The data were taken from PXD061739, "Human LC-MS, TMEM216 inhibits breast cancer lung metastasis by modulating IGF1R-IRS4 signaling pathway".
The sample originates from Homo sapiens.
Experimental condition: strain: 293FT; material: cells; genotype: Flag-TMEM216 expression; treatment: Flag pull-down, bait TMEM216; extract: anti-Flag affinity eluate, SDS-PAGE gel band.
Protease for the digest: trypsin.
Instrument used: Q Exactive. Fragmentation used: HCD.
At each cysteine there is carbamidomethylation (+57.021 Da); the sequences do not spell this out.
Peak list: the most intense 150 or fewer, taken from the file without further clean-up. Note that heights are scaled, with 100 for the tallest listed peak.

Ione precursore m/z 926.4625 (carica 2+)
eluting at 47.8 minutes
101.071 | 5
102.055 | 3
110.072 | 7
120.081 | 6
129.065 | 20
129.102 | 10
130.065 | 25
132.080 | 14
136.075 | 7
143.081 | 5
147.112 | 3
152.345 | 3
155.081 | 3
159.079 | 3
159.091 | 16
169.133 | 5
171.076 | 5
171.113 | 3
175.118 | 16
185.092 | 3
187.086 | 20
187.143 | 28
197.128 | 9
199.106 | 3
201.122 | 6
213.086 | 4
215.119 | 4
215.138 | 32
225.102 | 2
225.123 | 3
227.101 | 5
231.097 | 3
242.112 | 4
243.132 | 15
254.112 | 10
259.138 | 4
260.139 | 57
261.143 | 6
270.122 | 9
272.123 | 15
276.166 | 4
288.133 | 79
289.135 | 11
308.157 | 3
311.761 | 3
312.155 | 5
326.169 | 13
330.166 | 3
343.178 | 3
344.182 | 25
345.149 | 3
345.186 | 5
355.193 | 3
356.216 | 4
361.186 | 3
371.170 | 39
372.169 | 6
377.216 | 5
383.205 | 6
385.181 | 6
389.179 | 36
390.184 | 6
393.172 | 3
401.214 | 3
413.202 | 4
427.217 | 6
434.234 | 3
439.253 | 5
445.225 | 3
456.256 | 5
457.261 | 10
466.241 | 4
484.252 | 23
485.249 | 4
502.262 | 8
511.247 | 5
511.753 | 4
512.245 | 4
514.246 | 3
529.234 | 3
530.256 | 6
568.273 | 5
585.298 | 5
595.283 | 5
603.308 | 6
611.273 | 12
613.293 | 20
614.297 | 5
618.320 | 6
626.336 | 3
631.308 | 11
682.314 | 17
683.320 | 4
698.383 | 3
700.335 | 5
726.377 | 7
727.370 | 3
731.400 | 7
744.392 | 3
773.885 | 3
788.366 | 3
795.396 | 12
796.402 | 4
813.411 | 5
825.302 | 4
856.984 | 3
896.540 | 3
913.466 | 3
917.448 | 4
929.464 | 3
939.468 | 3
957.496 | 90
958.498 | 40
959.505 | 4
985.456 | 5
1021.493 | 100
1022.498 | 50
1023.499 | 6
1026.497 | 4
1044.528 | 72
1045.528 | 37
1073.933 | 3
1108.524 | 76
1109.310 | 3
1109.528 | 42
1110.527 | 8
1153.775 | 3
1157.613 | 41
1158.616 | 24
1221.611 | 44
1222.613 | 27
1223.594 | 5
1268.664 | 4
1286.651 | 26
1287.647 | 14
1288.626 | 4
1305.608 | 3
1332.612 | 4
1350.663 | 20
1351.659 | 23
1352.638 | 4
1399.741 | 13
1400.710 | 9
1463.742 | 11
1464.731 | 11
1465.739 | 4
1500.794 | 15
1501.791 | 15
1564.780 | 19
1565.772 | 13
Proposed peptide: TWTLELSPELASM[+15.9949]TTR, very high
Modified residues: oxidation on M13; Chemical formula: C80H130N20O28S; Monoisotopic mass: 1850.9084 Da; Error: +1.1 ppm; Matched intensity: 79%; Cleavages seen: 12 of 15; Protein match: Nuclear pore complex protein Nup205 (NUP205, Q92621); Residues: 157-172; Species: Homo sapiens; Order taken from the database: T1-W2, P8-E9, S12-M13
Fragment matches:
E immonium	102.055
W immonium	159.091
y(1)+	175.118
int SP	185.092
int TL-CO	187.143
int TL-H2O	197.128
int PE-CO	199.106
int LS	201.122
int TL	215.138
int LE-H2O	225.123
int PE	227.101
int LE	243.132
y(2)-NH3+	259.138
a(2)+	260.139
a(2)+ 13C	261.143
b(2)-H2O+	270.122
y(2)+	276.166
b(2)+	288.133
b(2)+ 13C	289.135
int ELS-H2O	312.155
int TLE-H2O	326.169
int ELS	330.166
int TLE	344.182
int TLE 13C	345.186
int LEL	356.216
a(3)+	361.186
b(3)-H2O+	371.170
b(3)-H2O+ 13C	372.169
y(3)+	377.216
int WTL-H2O	383.205
b(3)+	389.179
b(3)+ 13C	390.184
int WTL	401.214
int ELSP	427.217
int TLEL	457.261
b(4)-H2O+	484.252
b(4)+	502.262
y(9)++	511.247
y(9)++ 13C	511.753
int WTLE	530.256
a(5)+	603.308
y(5)+	611.273
b(5)-H2O+	613.293
b(5)-H2O+ 13C	614.297
y(6)-CH4SO+	618.320
b(5)+	631.308
y(6)+	682.314
y(6)+ 13C	683.320
b(6)-H2O+	726.377
y(7)-CH4SO+	731.400
b(6)+	744.392
y(14)-H2O++	773.885
y(7)+	795.396
y(7)+ 13C	796.402
b(7)-H2O+	813.411
p-H2O++	917.448
y(9)-CH4SO+	957.496
y(9)-CH4SO+ 13C	958.498
y(9)-CH4SO+ 13C2	959.505
y(9)+	1021.493
y(9)+ 13C	1022.498
y(9)+ 13C2	1023.499
y(10)-CH4SO+	1044.528
y(10)-CH4SO+ 13C	1045.528
y(10)+	1108.524
y(10)+ 13C	1109.528
y(10)+ 13C2	1110.527
y(11)-CH4SO+	1157.613
y(11)-CH4SO+ 13C	1158.616
y(11)+	1221.611
y(11)+ 13C	1222.613
y(12)-CH4SO+	1286.651
y(12)-CH4SO+ 13C	1287.647
y(12)+	1350.663
y(12)+ 13C	1351.659
y(13)-CH4SO+	1399.741
y(13)+	1463.742
y(14)+	1564.780
y(14)+ 13C	1565.772